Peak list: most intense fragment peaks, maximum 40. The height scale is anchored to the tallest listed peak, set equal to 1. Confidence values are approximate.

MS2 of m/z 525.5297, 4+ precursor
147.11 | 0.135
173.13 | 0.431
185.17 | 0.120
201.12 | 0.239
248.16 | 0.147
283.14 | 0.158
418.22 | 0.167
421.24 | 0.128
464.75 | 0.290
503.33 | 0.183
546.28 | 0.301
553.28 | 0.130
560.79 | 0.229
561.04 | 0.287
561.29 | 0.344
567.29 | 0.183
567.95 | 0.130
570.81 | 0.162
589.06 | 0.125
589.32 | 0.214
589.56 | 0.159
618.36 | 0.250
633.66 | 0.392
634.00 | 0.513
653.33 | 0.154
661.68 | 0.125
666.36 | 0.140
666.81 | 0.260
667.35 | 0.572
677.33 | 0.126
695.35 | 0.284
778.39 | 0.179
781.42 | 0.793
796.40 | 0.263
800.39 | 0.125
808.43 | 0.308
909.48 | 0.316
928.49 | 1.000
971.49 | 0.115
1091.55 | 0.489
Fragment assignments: y1 (147.11), a2 (173.13), b2 (201.12), y2 (248.16), y7 2+ (464.75), y4 (503.33), y8 2+ (546.28), y5 (618.36), y16 3+ (633.66), y16 3+ isotope (634.00), y17 3+ (667.35), y6 (781.42), y7 (928.49), y8 (1091.55)
Possible peptides:
  VTGPREPGTLYFYDRVTK (0.99)
Formula: C96H147N25O28
Monoisotopic mass: 2098.0847 Da
Precursor error: +2.4 ppm
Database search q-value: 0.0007
Order taken from the database: G3-L10, R15-V16

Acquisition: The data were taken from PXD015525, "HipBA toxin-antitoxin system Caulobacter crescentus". This sample is of Caulobacter vibrioides NA1000 origin. Experimental condition: strain: NA1000; material: cells; genotype: wild type; time: exponential phase; medium: PYE; extract: SCX fraction, IMAC phosphopeptide enrichment. The digesting enzyme was trypsin. Instrument: Q Exactive; fragmentation: HCD.